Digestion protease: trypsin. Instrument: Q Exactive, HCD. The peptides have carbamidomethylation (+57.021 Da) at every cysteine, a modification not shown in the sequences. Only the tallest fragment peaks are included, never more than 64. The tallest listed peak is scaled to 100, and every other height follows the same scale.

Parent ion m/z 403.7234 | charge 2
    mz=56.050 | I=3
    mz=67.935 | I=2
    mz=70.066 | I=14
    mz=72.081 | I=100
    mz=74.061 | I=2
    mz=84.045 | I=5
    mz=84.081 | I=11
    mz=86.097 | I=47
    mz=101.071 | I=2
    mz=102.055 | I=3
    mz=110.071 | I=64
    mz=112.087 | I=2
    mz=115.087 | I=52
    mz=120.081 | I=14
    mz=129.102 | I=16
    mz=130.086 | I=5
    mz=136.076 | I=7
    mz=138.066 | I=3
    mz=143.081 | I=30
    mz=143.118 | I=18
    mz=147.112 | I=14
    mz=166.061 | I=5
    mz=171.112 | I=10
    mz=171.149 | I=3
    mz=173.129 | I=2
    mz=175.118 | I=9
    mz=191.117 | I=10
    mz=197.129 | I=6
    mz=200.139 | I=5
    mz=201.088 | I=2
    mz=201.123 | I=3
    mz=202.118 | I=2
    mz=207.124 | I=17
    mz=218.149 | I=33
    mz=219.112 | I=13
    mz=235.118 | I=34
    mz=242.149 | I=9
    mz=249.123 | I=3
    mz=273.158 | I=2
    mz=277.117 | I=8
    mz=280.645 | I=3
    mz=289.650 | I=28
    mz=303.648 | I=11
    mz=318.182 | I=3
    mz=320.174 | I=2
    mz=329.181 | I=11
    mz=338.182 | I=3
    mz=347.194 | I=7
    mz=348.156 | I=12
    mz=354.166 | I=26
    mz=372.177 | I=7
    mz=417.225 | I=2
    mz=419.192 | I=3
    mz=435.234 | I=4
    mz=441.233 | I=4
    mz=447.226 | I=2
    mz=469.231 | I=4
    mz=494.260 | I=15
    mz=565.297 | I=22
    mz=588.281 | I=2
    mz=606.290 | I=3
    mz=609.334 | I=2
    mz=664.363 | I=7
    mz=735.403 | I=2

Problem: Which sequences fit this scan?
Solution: AAVAFEAK
Posterior probability: 0.99

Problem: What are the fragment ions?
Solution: imm V (72.081) | imm E-H2O (84.045) | imm K-NH3 (84.081) | imm E (102.055) | a2 (115.087) | imm F (120.081) | y1-H2O (129.102) | y1-NH3 (130.086) | b2 (143.081) | internal-AV-CO (143.118) | y1 (147.112) | internal-AV (171.112) | internal-AF-CO (191.117) | y2-H2O (200.139) | internal-EA (201.088) | y2-NH3 (201.123) | y2 (218.149) | internal-AF (219.112) | b3 (242.149) | internal-FE-CO (249.123) | internal-FE (277.117) | internal-VAF (318.182) | y3-H2O (329.181) | y3 (347.194) | internal-AFE (348.156) | internal-AFEA (419.192) | internal-VAFE (447.226) | y4 (494.260) | y5 (565.297) | y6 (664.363) | y7 (735.403)

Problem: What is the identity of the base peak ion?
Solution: m/z 72.081 is imm V: the immonium ion of valine.

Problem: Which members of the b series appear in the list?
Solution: b2 and b3.

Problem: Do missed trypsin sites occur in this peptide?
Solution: Missed cleavages: none.

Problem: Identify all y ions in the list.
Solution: y1, y2, y3, y4, y5, y6 and y7.